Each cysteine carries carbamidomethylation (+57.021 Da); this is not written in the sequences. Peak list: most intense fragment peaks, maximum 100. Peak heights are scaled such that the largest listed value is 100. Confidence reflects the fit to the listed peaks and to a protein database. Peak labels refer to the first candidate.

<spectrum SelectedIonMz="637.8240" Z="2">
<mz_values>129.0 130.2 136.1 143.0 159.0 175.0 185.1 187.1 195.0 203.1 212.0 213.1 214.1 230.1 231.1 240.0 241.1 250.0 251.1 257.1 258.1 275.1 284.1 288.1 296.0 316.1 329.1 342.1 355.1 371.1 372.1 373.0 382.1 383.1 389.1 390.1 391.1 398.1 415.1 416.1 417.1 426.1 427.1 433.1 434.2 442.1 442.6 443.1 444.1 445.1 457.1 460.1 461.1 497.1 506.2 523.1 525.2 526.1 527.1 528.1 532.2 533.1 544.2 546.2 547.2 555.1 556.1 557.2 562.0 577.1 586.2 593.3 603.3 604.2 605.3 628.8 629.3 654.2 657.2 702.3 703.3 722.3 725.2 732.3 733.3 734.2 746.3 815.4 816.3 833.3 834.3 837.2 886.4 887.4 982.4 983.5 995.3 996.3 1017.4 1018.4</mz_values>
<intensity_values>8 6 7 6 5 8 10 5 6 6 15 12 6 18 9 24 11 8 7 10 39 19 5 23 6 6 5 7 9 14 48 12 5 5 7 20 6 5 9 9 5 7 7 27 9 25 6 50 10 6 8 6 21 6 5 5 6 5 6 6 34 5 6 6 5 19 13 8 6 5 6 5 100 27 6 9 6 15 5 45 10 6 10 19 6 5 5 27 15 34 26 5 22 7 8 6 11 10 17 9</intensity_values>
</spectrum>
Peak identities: y1-H2O at 129.0, a2 at 230.1, b2-H2O at 240.0, y2-H2O at 257.1, b2 at 258.1, y2 at 275.1, b3-H2O at 371.1, b3-NH3 at 372.1, b3-NH3 isotope at 373.0, b3 at 389.1, y3 at 390.1, y3 isotope at 391.1, b4-H2O at 442.1, b4-NH3 at 443.1, b4-NH3 isotope at 444.1, b4 at 460.1, y4 at 461.1, y5 at 532.2, y5 isotope at 533.1, b5-H2O at 555.1, y6-NH3 at 586.2, y6 at 603.3, y6 isotope at 604.2, precursor-H2O^2 at 628.8, b6-H2O at 654.2, y7 at 702.3, y7 isotope at 703.3, b7-H2O at 725.2, y8 at 815.4, y8 isotope at 816.3, y9 at 886.4, y9 isotope at 887.4, b10-H2O at 982.4, y10 at 1017.4, y10 isotope at 1018.4
Leading candidate: QEMALVAAADQK (very strong)
Elemental formula: C53H91N15O19S
Monoisotopic mass: 1273.6336 Da
Error: -0.1 ppm
Matched intensity: 57%
Backbone bonds with an ion: 9 of 11
From protein: (S)-8-amino-7-oxononanoate synthase BioU (bioU, Q111Q1)
Residues: 35-46
Measured neutral mass: 1273.633 Da

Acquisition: In terms of species, the sample is from Trichodesmium erythraeum IMS101. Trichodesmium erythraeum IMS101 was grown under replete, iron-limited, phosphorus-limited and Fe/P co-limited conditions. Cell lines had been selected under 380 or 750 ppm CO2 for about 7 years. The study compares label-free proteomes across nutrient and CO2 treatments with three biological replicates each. Sample conditions: strain: IMS101. Proteins were cut into peptides with trypsin. MS instrument: Orbitrap Fusion. Fragment m/z values are accurate only to about 0.5.